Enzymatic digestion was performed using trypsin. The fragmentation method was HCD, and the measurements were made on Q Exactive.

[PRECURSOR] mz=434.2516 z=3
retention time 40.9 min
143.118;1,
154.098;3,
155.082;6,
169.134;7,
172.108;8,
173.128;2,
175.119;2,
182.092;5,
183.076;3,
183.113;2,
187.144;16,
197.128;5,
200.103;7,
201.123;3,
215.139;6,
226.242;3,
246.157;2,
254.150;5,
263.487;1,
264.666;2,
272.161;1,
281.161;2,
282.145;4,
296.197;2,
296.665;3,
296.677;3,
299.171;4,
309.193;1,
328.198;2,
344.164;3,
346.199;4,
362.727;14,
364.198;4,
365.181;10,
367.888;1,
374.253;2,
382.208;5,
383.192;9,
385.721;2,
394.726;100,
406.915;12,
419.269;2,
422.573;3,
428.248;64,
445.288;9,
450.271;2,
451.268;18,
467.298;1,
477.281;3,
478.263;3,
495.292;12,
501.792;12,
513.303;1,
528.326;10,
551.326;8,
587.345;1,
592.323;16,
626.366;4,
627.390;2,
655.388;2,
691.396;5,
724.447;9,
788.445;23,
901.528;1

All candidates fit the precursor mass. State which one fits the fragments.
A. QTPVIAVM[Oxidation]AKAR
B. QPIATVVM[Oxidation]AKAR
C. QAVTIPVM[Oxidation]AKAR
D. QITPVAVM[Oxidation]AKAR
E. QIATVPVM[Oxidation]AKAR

It's C: QAVTIPVM[Oxidation]AKAR. Matched b and y ions stand at 8 for A, 8 for B, 17 for C, 8 for D and 11 for E.

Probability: 99%
Assigned peaks: 169.134: internal PV-CO, 172.108: a2, 173.128: internal VT-CO, 175.119: y1, 182.092: b2-H2O, 183.076: b2-NH3, 183.113: internal VT-H2O, 187.144: internal TI-CO, 197.128: internal PV, 200.103: b2, 201.123: internal VT, 215.139: internal TI, 246.157: y2, 254.150: internal AVT-H2O, 264.666: y5-CH4SO^2+, 272.161: internal AVT, 281.161: b3-H2O, 282.145: b3-NH3, 296.665: y5^2+, 299.171: b3, 344.164: internal PVM[Oxidation], 346.199: y6^2+, 362.727: y7-CH4SO^2+, 367.888: y10^3+, 374.253: y3, 382.208: b4-H2O, 383.192: b4-NH3, 394.726: y7^2+, 419.269: y8-CH4SO^2+, 428.248: precursor-H2O^3+, 445.288: y4, 451.268: y8^2+, 495.292: b5-H2O, 501.792: y9^2+, 513.303: b5, 528.326: y5-CH4SO, 551.326: y10^2+, 592.323: y5, 627.390: y6-CH4SO, 691.396: y6, 724.447: y7-CH4SO, 788.445: y7, 901.528: y8